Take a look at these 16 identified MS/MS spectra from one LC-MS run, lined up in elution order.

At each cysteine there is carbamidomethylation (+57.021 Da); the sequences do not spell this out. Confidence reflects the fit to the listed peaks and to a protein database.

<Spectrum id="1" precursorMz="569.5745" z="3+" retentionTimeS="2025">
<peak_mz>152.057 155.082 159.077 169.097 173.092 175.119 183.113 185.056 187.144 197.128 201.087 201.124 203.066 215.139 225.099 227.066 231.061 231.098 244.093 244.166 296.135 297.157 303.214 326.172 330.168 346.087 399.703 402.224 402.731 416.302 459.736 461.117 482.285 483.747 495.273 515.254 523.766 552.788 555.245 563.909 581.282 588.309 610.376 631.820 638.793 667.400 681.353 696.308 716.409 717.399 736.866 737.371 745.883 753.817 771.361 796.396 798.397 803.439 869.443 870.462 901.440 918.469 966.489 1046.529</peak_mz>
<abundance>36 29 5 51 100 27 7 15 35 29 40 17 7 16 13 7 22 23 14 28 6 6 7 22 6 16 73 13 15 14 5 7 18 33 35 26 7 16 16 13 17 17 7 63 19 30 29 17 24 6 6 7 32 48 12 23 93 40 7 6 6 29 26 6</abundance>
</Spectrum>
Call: AEDDDDQDSGNELRK, probability 99%
Monoisotopic mass: 1705.7027 Da
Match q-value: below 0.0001
Protein: DNA-binding protein HU, putative (SPO2612, Q5LQ84)
Neutral mass: 1705.702 Da
Stretches of unproven order: A1-E2, G10-E12, R14-K15
Assigned peaks: a2 173.092; b2 201.087; y2 303.214; internal DDD 346.087; y7++ 402.224; y3 416.302; y8++ 459.736; internal DDDD 461.117; y9-NH3++ 515.254; y9++ 523.766; parent-NH3+++ 563.909; y10++ 581.282; y11++ 638.793; y12++ 696.308; y6 716.409; y13++ 753.817; y7 803.439; y8-NH3 901.440; y8 918.469; y9 1046.529

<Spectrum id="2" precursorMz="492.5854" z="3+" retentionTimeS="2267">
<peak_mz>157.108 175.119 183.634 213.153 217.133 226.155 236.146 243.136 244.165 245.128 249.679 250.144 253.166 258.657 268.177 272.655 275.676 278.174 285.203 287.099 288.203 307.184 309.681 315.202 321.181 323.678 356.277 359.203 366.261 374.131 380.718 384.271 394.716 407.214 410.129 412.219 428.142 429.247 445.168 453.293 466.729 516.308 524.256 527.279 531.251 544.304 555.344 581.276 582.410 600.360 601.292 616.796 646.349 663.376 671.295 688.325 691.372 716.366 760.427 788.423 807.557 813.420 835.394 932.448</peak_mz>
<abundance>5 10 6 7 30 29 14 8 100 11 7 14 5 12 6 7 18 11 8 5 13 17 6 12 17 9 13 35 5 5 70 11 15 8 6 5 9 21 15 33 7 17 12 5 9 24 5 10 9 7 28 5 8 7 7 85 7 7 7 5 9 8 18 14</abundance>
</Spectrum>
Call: RKVCPFSGDNAPK, probability 99%
Monoisotopic mass: 1474.7351 Da
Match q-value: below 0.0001
Protein: Small ribosomal subunit protein bS18 (rpsR, Q5LR49)
Neutral mass: 1474.734 Da
Stretches of unproven order: R1-K2, G8-D9, P12-K13
Assigned peaks: b3-H2O++ 183.634; internal PF-CO 217.133; y2-H2O 226.155; y2 244.165; internal PF 245.128; b2-NH3 268.177; b4++ 272.655; b2 285.203; internal GDN 287.099; y3 315.202; b5++ 321.181; a3 356.277; b3-H2O 366.261; internal SGDN 374.131; b3 384.271; b6++ 394.716; y4-NH3 412.219; y4 429.247; y9++ 466.729; a4 516.308; b9++ 524.256; b4-NH3 527.279; b4 544.304; b10++ 581.276; y6 601.292; b11++ 616.796; y7-NH3 671.295; y7 688.325; a6 760.427; b6 788.423; y8 835.394; y9 932.448
Further peaks fit a co-eluting peptide: KRVVVPKPGAGKPSAGGSSPAGDPSR [z=5] - y1 175.119; y3 359.203; y5 531.251; b5 582.410; b7 807.557

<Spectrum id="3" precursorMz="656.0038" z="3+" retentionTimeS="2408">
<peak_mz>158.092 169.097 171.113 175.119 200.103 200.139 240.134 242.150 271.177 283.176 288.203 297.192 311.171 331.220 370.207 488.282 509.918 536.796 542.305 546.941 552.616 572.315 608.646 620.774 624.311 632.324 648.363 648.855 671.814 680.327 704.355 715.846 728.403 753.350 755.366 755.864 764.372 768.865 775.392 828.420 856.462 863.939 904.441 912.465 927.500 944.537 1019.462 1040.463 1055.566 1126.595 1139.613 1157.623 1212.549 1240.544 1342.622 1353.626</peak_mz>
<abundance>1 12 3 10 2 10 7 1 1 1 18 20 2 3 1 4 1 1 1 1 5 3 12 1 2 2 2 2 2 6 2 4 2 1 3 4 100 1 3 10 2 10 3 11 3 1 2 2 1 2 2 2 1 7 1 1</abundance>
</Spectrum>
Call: AAPAKPAPSRDEASEAEIR, probability 99%
Monoisotopic mass: 1964.9916 Da
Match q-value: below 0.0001
Protein: Helix-hairpin-helix DNA-binding motif class 1 domain-containing protein (SPO2326, Q5LR06)
Neutral mass: 1964.990 Da
Stretches of unproven order: P8-R10, S14-E15, A16-E17
Assigned peaks: y1-NH3 158.092; internal AP 169.097; y1 175.119; internal AK 200.139; b3 240.134; y2-NH3 271.177; a4 283.176; y2 288.203; internal PAK 297.192; b4 311.171; y4 488.282; y17+++ 608.646; internal PAPSRD 624.311; y18+++ 632.324; y12-NH3++ 671.814; y12++ 680.327; y6 704.355; y13++ 715.846; y14-H2O++ 755.366; y14-NH3++ 755.864; y14++ 764.372; y7 775.392; y15++ 828.420; y16++ 863.939; y8 904.441; y17++ 912.465; y9 1019.462; y12-NH3 1342.622

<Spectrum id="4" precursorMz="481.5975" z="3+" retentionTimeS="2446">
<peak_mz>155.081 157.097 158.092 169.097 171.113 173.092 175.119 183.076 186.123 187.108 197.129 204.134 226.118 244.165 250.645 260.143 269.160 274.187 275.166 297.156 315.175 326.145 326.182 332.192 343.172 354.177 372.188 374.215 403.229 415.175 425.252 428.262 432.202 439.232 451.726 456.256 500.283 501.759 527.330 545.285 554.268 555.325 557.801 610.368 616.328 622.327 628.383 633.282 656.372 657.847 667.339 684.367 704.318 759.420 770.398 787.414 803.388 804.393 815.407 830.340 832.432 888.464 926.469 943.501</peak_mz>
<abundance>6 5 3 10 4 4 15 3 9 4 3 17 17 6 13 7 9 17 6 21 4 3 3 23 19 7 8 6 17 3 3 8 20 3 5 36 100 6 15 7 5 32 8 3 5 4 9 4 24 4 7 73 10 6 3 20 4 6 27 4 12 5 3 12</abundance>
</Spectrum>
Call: RGELVEMKPAGAGK, probability 99%
Monoisotopic mass: 1441.7711 Da
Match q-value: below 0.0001
Protein: Large ribosomal subunit assembly factor BipA (typA, Q5LRU3)
Neutral mass: 1441.771 Da
Stretches of unproven order: R1-E3, G11-A12, G13-K14
Assigned peaks: internal PA 169.097; y2-H2O 186.123; y2-NH3 187.108; y2 204.134; internal PAG 226.118; y6++ 250.645; internal MK 260.143; b5-H2O++ 269.160; internal PAGA 297.156; a3 315.175; b3-NH3 326.145; y4 332.192; b3 343.172; internal PAGAG 354.177; y5 403.229; a4 428.262; b4-NH3 439.232; b4 456.256; y6 500.283; a5 527.330; b5 555.325; y7 628.383; a6 656.372; b6-NH3 667.339; b6 684.367; y8 759.420; a7 787.414; b7 815.407; y9 888.464; b8-NH3 926.469; b8 943.501

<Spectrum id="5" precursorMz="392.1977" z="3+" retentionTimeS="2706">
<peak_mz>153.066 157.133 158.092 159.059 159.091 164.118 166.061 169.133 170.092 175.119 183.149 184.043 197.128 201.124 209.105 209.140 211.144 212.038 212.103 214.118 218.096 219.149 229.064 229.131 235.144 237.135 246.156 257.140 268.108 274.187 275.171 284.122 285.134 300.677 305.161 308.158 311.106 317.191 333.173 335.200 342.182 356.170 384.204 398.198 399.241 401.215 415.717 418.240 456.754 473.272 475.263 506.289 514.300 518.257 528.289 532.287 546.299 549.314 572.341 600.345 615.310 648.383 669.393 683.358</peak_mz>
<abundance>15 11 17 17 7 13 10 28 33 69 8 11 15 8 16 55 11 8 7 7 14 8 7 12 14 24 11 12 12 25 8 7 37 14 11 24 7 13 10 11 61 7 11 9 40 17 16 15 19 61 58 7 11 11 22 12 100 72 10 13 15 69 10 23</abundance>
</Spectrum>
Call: NMVFHAGTAAR, probability 99%
Monoisotopic mass: 1173.5713 Da
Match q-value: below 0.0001
Protein: Phosphoribosylamine--glycine ligase (purD, Q5LTR8)
Neutral mass: 1173.571 Da
Stretches of unproven order: N1-V3
Assigned peaks: y1-NH3 158.092; y1 175.119; a2 218.096; b2-NH3 229.064; y2-NH3 229.131; y2 246.156; y3 317.191; y7++ 342.182; internal FHA 356.170; internal VFH 384.204; y4-NH3 401.215; y8++ 415.717; y4 418.240; y5 475.263; y6-H2O 528.289; y6 546.299; y7 683.358

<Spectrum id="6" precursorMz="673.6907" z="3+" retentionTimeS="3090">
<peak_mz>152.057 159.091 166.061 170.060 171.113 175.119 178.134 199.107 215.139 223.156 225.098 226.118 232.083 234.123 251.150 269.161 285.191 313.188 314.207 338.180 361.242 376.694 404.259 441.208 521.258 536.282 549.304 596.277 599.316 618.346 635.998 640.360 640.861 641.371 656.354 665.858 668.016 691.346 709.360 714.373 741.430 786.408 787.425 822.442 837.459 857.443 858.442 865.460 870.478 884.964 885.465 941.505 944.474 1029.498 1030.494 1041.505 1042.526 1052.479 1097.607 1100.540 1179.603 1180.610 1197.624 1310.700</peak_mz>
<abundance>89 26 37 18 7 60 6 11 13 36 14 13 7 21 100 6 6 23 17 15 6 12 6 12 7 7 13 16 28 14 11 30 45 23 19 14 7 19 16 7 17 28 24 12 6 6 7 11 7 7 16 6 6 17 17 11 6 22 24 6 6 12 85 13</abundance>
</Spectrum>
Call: IHSGGGSILPTEESHITKR, probability 99%
Monoisotopic mass: 2018.0545 Da
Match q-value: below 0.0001
Protein: Na(+)-translocating NADH-quinone reductase subunit F (nqrF, Q5LLL7)
Neutral mass: 2018.050 Da
Stretches of unproven order: G4-S7, P10-E12, S14-I16, T17-K18
Assigned peaks: y1 175.119; a2 223.156; b2 251.150; internal SIL 314.207; b3 338.180; y3 404.259; b7 596.277; y10++ 599.316; y18+++ 635.998; parent-NH3+++ 668.016; b8-H2O 691.346; b8 709.360; y6 741.430; b9 822.442; y7 870.478; y17++ 884.964; y18-H2O++ 944.474; y10-H2O 1179.603; y10-NH3 1180.610; y10 1197.624; y11 1310.700

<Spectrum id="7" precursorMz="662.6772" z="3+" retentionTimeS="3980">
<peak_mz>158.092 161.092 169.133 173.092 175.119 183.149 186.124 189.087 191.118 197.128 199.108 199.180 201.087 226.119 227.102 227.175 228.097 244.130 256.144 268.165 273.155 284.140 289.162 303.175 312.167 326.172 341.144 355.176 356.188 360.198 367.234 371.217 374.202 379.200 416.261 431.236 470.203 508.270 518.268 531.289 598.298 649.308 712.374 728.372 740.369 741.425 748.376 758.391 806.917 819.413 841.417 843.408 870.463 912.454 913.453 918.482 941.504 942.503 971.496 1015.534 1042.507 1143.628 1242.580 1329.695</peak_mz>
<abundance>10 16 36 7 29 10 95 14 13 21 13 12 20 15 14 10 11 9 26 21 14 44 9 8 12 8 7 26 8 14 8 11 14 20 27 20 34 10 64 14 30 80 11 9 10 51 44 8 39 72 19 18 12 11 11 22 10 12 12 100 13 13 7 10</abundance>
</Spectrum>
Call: TSGKPWADKPVAVMSAAGGR, probability 99%
Monoisotopic mass: 1985.0153 Da
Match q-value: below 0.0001
Protein: NADPH-dependent FMN reductase domain protein (SPO3573, Q5LMJ0)
Neutral mass: 1985.010 Da
Stretches of unproven order: T1-S2, G3-K4
Assigned peaks: y1-NH3 158.092; a2 161.092; internal PV-CO 169.133; y1 175.119; internal GK 186.124; b2 189.087; internal PV 197.128; b3-H2O 228.097; internal DK 244.130; internal PW-CO 256.144; internal PVA 268.165; internal SGK 273.155; internal PW 284.140; y3 289.162; internal PWA 355.176; y4 360.198; internal PVAV 367.234; b4 374.202; y5 431.236; internal PWAD 470.203; y11++ 508.270; y6 518.268; internal PWADK 598.298; y7 649.308; b7 728.372; y8 748.376; y15++ 758.391; y16++ 806.917; y9 819.413; y10 918.482; b9 971.496; y11 1015.534; y12 1143.628; y14 1329.695

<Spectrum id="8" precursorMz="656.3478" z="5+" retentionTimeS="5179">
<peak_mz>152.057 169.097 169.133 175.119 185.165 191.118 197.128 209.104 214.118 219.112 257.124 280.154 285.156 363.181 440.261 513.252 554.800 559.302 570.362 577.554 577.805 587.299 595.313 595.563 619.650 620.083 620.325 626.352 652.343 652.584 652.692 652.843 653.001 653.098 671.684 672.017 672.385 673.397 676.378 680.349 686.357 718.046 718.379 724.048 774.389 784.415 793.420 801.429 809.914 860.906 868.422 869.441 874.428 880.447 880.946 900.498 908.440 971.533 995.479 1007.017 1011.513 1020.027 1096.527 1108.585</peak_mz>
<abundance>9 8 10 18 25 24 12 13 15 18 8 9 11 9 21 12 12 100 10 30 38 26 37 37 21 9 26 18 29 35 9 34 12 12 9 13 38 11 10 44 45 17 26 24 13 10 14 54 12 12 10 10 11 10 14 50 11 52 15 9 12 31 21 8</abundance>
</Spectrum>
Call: VIDGDRPDRPRPANAEPVTIHAVELPVMGR, probability 90%
Monoisotopic mass: 3276.7150 Da
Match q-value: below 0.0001
Protein: LexA repressor (lexA, Q5LRH4)
Neutral mass: 3276.703 Da
Stretches of unproven order: V1-D8, R9-E16, V18-T19, P26-V27, M28-G29
Assigned peaks: internal PA 169.097; internal PV-CO 169.133; y1 175.119; a2 185.165; internal PV 197.128; internal HA 209.104; internal ANA 257.124; y5++ 280.154; y3 363.181; y10++ 554.800; y5 559.302; b16+++ 587.299; b17+++ 619.650; y6 672.385; b19+++ 686.357; b20+++ 724.048; b22+++ 793.420; y7 801.429; b8 868.422; b16++ 880.447; b16++ isotope 880.946; y8 900.498; y9 971.533; b19-H2O++ 1020.027; y10 1108.585

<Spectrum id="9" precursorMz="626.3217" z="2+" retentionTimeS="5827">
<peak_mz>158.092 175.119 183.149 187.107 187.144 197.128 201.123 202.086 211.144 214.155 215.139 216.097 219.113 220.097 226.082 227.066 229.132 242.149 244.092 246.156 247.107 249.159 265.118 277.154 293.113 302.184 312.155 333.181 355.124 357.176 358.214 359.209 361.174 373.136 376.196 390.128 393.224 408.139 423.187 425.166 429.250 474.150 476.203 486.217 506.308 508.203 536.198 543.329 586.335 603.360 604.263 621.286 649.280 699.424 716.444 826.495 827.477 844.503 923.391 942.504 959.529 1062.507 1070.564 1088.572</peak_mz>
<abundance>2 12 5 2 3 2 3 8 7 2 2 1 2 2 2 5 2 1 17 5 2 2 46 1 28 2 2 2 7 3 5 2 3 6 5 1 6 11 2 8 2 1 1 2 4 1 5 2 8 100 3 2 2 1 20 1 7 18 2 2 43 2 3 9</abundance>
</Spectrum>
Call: YEDQLPLFAR, probability 99%
Monoisotopic mass: 1250.6295 Da
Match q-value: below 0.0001
Protein: Ribonuclease E (rne, Q5LS75)
Neutral mass: 1250.629 Da
Stretches of unproven order: none
Assigned peaks: y1-NH3 158.092; y1 175.119; internal LP-CO 183.149; internal LP 211.144; internal QL-CO 214.155; internal DQ-CO 216.097; internal FA 219.113; y2-NH3 229.132; internal QL 242.149; internal DQ 244.092; y2 246.156; a2 265.118; b2 293.113; y5++ 302.184; internal EDQ-H2O 355.124; internal DQL 357.176; internal PLF 358.214; internal EDQ 373.136; y3-NH3 376.196; b3-H2O 390.128; y3 393.224; b3 408.139; internal PLFA 429.250; internal EDQL 486.217; y4 506.308; a4 508.203; b4 536.198; y5-NH3 586.335; y5 603.360; a5 621.286; b5 649.280; y6-NH3 699.424; y6 716.444; y7-NH3 827.477; y7 844.503; y8-NH3 942.504; y8 959.529; y9-H2O 1070.564; y9 1088.572

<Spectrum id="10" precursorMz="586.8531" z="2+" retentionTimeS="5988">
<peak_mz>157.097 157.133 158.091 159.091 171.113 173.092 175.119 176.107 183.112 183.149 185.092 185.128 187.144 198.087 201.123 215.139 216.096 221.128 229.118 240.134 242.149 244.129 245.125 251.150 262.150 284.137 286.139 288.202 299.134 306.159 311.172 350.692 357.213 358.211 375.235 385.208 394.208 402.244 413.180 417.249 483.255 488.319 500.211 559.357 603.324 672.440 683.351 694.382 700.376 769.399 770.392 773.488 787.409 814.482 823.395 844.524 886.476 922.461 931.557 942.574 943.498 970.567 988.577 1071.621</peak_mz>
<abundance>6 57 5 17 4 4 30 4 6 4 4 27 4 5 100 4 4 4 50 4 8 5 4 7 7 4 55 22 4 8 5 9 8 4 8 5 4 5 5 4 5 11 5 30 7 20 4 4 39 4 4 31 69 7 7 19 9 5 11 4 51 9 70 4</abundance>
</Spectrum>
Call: ALGSATLALLSR, probability 99%
Monoisotopic mass: 1171.6925 Da
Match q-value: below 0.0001
Protein: Aminopeptidase N (pepN, Q5LPK7)
Neutral mass: 1171.692 Da
Stretches of unproven order: A1-L2
Assigned peaks: a2 157.133; y1-NH3 158.091; y1 175.119; b2 185.128; internal GSA-H2O 198.087; internal GSA 216.096; b3 242.149; y2-NH3 245.125; y2 262.150; b4-H2O 311.172; internal ATLA 357.213; y3-NH3 358.211; y3 375.235; b6-H2O 483.255; y4 488.319; y5 559.357; y6 672.440; y7 773.488; y8 844.524; y9 931.557; y10-H2O 970.567; y10 988.577
Further peaks fit a co-eluting peptide: DLGVSPWEIR [z=2] - b2 229.118; b3 286.139; y2 288.202; b4 385.208; y3 417.249; y4 603.324; y5 700.376; y6 787.409; y7 886.476; y8 943.498

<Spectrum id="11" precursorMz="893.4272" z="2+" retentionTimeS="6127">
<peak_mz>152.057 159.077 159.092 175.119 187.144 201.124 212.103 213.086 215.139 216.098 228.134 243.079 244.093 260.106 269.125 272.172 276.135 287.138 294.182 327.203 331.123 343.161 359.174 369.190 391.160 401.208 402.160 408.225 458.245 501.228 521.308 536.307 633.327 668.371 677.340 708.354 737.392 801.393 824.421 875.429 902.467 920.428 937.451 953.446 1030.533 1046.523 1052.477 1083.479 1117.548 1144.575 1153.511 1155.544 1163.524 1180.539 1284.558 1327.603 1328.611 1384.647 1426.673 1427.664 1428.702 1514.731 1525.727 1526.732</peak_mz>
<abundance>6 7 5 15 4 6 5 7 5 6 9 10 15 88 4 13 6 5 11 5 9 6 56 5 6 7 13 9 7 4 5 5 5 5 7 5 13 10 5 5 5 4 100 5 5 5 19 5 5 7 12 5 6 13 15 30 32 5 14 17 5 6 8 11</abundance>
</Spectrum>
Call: SANPNSANSQFFINFK, probability 90%
Monoisotopic mass: 1784.8482 Da
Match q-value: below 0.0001
Protein: Peptidyl-prolyl cis-trans isomerase (KBY27_01805, A0A9Q3WIR1)
Neutral mass: 1784.840 Da
Stretches of unproven order: S1-A2, N3-A7, S9-F11, F15-K16
Assigned peaks: b2 159.077; y2 294.182; y3 408.225; y4 521.308; y5 668.371; y8 1030.533; y9 1144.575
Further peaks fit a co-eluting peptide: MQVVFQDPYGSFNPR [z=2] - y1 175.119; b2 260.106; y2 272.172; b3 359.174; b4 458.245; y6 677.340; y8 937.451; y9 1052.477; y10 1180.539; y11 1327.603; y12 1426.673

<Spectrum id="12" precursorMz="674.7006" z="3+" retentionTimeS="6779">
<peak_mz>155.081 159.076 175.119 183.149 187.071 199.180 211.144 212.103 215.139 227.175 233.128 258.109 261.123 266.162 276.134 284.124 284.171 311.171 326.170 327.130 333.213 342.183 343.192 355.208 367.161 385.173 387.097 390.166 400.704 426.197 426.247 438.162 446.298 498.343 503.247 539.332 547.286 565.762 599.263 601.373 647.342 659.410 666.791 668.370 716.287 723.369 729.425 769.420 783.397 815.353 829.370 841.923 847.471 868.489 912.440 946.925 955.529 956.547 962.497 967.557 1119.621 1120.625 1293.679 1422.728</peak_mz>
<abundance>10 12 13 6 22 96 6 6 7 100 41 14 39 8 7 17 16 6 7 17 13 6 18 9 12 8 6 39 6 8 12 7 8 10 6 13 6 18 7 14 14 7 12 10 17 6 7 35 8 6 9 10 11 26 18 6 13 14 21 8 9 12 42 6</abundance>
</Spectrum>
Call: LLLPYEPNDVVTELAAHK, probability 99%
Monoisotopic mass: 2021.0833 Da
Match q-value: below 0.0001
Protein: MetFprotein-like protein (SPO1862, Q5LSA6)
Neutral mass: 2021.080 Da
Stretches of unproven order: P4-Y5, P7-D9, H17-K18
Assigned peaks: internal LP-CO 183.149; a2 199.180; internal LP 211.144; internal PN 212.103; b2 227.175; internal PY-CO 233.128; internal PY 261.123; y2-H2O 266.162; y2 284.171; internal PND 327.130; y3 355.208; internal PYE 390.166; internal PNDV 426.197; y4 426.247; internal LPYE 503.247; y5 539.332; y12++ 647.342; y6 668.370; internal PYEPND 716.287; b6 729.425; y7 769.420; y15++ 841.923; y8 868.489; y9 967.557; y12 1293.679; y13 1422.728

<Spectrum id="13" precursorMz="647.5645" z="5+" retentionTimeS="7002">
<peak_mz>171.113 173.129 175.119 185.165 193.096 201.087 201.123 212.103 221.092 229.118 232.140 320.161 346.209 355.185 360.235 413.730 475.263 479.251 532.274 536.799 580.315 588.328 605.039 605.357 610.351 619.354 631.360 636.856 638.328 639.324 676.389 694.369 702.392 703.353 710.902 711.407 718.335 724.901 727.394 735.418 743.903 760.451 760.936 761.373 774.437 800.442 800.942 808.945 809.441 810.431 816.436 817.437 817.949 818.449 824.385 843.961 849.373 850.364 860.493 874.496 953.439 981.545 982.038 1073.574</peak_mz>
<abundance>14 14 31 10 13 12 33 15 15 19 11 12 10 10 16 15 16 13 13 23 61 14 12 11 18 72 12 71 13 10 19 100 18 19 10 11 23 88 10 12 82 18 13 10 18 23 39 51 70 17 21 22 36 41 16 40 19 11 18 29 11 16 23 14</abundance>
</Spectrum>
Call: GRLEGSAIRVPTPNVSLVDLSFVPERPATR, probability 90%
Monoisotopic mass: 3232.7680 Da
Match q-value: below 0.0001
Protein: Glyceraldehyde-3-phosphate dehydrogenase (gap-1, Q5LVK0)
Neutral mass: 3232.786 Da
Stretches of unproven order: G1-T12, P13-N14, F22-V23, P24-T29
Assigned peaks: internal SL-CO 173.129; y1 175.119; internal SL 201.123; internal PN 212.103; internal DL 229.118; y7++ 413.730; y9++ 536.799; y10++ 580.315; b12-H2O++ 610.351; b12++ 619.354; y11++ 636.856; y12++ 694.369; b14++ 724.901; y13++ 743.903; b15++ 774.437; y14++ 800.442; y14++ isotope 800.942; b16-H2O++ 808.945; b16-H2O++ isotope 809.441; b16++ 817.949; b16++ isotope 818.449; y15++ 843.961; b17++ 874.496; b19++ 981.545

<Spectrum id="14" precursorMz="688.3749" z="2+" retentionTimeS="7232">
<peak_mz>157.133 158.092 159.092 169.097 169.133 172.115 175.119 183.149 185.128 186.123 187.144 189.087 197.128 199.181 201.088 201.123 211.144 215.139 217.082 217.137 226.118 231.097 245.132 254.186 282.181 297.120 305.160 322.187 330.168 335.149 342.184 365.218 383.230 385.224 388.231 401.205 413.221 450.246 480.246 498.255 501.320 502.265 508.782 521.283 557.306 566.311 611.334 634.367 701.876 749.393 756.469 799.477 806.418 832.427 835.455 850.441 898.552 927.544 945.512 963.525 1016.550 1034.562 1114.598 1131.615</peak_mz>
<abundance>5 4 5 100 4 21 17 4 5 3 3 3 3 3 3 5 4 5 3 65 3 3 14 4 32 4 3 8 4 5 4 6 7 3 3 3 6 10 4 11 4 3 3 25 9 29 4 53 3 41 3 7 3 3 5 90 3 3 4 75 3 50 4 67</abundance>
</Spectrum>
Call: MLPALTDLAQFR, probability 99%
Monoisotopic mass: 1374.7330 Da
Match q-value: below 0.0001
Protein: Nicotinate-nucleotide--dimethylbenzimidazole phosphoribosyltransferase (cobT, Q5LTJ1)
Neutral mass: 1374.735 Da
Stretches of unproven order: M1-L2
Assigned peaks: internal AL-CO 157.133; y1-NH3 158.092; internal PA 169.097; y1 175.119; internal LP-CO 183.149; internal AL 185.128; internal LT-CO 187.144; internal TD-CO 189.087; internal LT-H2O 197.128; internal LP 211.144; internal LT 215.139; internal TD 217.082; a2 217.137; b2 245.132; internal LPA 282.181; y2-NH3 305.160; y2 322.187; internal LTD 330.168; b3 342.184; internal PALT 383.230; a4 385.224; internal ALTD 401.205; b4 413.221; y3 450.246; internal PALTD 498.255; y9-H2O++ 508.782; y4 521.283; y10-H2O++ 557.306; y10++ 566.311; y5 634.367; y6 749.393; y7-H2O 832.427; y7 850.441; y8-H2O 945.512; y8 963.525; y9-H2O 1016.550; y9 1034.562; y10-NH3 1114.598; y10 1131.615

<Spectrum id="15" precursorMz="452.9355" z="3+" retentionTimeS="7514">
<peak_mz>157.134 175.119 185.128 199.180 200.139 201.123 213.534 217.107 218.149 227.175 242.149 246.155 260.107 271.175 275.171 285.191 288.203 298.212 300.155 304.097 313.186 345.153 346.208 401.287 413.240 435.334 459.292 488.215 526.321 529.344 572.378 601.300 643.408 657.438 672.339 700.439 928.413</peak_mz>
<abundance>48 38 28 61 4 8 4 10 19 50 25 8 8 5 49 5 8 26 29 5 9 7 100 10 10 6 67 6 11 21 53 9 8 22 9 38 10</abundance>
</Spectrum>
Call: LLALDMGALIAGAK, probability 99%
Monoisotopic mass: 1355.7847 Da
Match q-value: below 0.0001
Protein: Chaperone protein ClpB (clpB, Q5LND5)
Neutral mass: 1355.785 Da
Stretches of unproven order: L4-D5, A13-K14
Assigned peaks: internal LA-CO 157.134; internal LA 185.128; a2 199.180; y2-H2O 200.139; y2-NH3 201.123; y2 218.149; b2 227.175; internal GAL 242.149; internal MGA 260.107; y3 275.171; b3 298.212; internal ALD 300.155; internal DMG 304.097; internal IAGA 313.186; y4 346.208; internal LALD 413.240; y5 459.292; b5 526.321; y6 572.378; y7 643.408; y8 700.439

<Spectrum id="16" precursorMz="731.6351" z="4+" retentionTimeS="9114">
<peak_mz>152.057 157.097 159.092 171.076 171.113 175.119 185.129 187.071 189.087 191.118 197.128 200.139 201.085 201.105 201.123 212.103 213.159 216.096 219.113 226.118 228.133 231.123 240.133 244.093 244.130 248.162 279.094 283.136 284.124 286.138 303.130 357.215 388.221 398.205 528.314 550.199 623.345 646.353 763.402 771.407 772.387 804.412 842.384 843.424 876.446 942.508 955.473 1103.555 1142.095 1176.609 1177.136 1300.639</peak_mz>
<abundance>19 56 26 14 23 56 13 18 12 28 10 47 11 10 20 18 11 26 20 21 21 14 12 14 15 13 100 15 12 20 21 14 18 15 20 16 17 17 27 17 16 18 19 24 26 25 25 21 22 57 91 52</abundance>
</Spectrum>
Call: GVSTNIAFVENLLKHPTFLSNEYTTK, probability 90%
Monoisotopic mass: 2922.5127 Da
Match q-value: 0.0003
Protein: Pyruvate carboxylase (pyc, Q5LU87)
Neutral mass: 2922.511 Da
Stretches of unproven order: G1-V2, T4-I6, A7-H15, P16-F18, S20-N21, E22-T24, T25-K26
Assigned peaks: b2 157.097; b3-H2O 226.118; b3 244.130; y2 248.162; internal STN 303.130; b8-H2O 772.387; y7 842.384; y8 955.473; b21++ 1142.095; y20++ 1176.609; y11 1300.639

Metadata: The study covers Alteromonas macleodii and Ruegeria pomeroyi DSS-3. The sample: strain: DSS-3; material: cells; medium: glucose + acetate. Cleaved with trypsin. Instrument | Orbitrap Fusion.